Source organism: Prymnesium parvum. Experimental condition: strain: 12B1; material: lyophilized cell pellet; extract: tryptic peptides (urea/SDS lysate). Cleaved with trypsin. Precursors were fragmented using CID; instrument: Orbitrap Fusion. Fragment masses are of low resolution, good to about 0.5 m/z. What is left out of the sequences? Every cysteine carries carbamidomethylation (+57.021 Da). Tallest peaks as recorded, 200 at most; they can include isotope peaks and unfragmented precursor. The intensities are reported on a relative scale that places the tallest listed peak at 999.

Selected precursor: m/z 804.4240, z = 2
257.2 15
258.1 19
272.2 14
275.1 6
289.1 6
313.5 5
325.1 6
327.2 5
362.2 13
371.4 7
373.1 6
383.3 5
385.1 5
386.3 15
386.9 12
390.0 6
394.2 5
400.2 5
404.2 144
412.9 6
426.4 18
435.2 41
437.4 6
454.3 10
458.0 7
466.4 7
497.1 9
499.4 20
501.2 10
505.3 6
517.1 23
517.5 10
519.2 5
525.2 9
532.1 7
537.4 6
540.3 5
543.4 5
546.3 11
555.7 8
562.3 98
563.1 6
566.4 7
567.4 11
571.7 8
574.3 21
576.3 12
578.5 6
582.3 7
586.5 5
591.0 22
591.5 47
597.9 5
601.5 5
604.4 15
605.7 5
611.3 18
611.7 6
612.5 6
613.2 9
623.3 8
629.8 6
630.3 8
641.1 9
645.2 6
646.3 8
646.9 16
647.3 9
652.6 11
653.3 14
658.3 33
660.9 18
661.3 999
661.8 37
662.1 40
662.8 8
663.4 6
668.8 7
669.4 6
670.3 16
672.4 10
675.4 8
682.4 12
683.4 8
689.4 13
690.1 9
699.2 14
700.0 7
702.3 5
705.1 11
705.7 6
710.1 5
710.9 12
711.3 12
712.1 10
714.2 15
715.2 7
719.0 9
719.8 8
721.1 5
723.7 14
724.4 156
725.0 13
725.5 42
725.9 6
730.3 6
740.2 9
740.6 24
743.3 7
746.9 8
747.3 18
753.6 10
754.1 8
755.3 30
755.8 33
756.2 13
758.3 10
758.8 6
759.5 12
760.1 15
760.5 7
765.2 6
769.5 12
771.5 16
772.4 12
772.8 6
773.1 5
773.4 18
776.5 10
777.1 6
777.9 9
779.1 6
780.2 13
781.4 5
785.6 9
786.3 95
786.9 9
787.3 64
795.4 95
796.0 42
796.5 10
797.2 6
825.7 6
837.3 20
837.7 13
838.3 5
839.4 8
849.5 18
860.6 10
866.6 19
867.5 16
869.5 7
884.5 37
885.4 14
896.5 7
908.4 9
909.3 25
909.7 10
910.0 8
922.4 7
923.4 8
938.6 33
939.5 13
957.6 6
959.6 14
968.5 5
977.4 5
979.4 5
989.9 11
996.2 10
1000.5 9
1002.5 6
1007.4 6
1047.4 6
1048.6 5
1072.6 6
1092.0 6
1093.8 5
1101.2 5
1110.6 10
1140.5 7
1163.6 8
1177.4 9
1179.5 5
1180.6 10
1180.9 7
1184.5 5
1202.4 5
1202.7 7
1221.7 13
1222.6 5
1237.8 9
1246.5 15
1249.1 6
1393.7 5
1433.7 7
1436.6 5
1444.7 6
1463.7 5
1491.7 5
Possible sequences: {"LGLSGNQTLPQHSQK": "90%"}
Elemental formula: C68H114N22O23 | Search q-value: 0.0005 | Protein match: MAGE domain-containing protein (AB1Y20_006420, A0AB34J4Q7) | Organism: Prymnesium parvum
Explained peaks: 499.4 y(4), 591.0 y(10)^2, 724.4 y(6), 795.4 precursor-H2O^2, 884.5 b(9), 885.4 b(9) isotope, 938.6 y(8), 939.5 y(8) isotope